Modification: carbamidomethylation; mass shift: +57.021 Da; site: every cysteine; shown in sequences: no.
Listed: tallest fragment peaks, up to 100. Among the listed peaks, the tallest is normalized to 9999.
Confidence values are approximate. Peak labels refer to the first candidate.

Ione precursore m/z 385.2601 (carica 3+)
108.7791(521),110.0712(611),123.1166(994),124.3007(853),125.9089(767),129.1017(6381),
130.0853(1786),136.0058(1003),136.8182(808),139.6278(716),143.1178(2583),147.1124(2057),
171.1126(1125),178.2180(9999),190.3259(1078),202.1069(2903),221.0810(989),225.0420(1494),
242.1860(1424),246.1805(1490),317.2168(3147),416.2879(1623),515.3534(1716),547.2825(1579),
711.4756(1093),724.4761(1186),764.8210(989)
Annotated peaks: y1 +K 147.1124; y2 +V 246.1805; y3 +A 317.2168; y4 +V 416.2879; y5 +V 515.3534; b2 +LK 242.1860; y1-H2O 129.1017; y1-NH3 130.0853
Putative peptide: LKVGLQVVAVK
Certainty: very high, 98%
Mods: none | Molecular formula: C54H100N14O13 | Calculated monoisotopic mass: 1152.7594 Da | Precursor error: -0.8 ppm | Explained intensity: 39% | Bond coverage: 6 of 10 | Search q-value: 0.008 | Organism: Homo sapiens | Observed mass: 1152.758 Da | Order taken from the database: L1-K2, V3-Q6

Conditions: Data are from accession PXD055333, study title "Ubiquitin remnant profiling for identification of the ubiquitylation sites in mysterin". Sample from Homo sapiens. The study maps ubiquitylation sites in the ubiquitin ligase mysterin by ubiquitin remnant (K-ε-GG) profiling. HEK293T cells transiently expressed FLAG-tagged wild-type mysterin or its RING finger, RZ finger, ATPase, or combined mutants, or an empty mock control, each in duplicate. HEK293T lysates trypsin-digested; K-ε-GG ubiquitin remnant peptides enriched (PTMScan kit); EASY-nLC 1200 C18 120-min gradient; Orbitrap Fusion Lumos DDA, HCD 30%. Conditions of this sample: strain: HEK293T; material: cells; genotype: mysterin RING finger and RZ finger mutant (H4014N/H4509A) overexpression; extract: K-ε-GG ubiquitin remnant peptide enrichment. Digested with trypsin. Run on Orbitrap Fusion Lumos, fragmented with HCD.